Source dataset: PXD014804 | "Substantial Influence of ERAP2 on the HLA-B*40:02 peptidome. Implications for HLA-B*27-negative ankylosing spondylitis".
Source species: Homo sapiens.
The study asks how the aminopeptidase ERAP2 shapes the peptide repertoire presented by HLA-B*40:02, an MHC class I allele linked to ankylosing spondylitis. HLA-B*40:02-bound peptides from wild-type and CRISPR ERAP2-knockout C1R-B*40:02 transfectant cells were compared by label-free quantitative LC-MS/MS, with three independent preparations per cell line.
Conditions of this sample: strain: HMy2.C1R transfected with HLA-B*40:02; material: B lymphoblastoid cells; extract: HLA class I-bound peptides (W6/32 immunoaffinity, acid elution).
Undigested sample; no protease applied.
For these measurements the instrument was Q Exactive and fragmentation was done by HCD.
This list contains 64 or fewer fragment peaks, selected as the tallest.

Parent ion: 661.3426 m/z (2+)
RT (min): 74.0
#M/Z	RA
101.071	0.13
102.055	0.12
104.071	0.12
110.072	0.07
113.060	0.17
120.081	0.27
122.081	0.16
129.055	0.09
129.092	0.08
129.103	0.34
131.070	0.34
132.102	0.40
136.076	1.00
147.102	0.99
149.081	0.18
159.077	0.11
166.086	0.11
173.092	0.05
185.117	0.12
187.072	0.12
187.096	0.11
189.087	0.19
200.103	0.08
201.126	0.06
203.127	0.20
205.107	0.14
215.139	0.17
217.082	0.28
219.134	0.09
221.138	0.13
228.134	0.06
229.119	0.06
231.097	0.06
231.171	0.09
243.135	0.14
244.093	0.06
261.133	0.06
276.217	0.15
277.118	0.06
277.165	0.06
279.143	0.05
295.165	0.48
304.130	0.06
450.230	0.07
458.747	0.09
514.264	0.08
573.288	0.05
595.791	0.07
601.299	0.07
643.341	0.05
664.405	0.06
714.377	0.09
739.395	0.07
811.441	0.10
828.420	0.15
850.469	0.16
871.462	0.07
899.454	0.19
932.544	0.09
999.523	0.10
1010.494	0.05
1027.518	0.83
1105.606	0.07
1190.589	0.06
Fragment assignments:
- y1, 132.102
- y2, 295.165
- y9, 1105.606
- b2, 217.082
- b5, 601.299
- b6, 714.377
- b7, 828.420
- b8, 899.454
- b8(2+), 450.230
- b9, 1027.518
- b9(2+), 514.264
- b10, 1190.589
- b10(2+), 595.791
- b9-NH3, 1010.494
- a2, 189.087
- a8, 871.462
- a9, 999.523
- immonium Q, 101.071
- immonium E, 102.055
- immonium Y, 136.076
Call: SELDRINAQYL 0.99
Chemical formula: C57H92N16O20 | Backbone bonds with an ion: 7 of 10 | Species: Homo sapiens | Precursor neutral mass: 1320.671 Da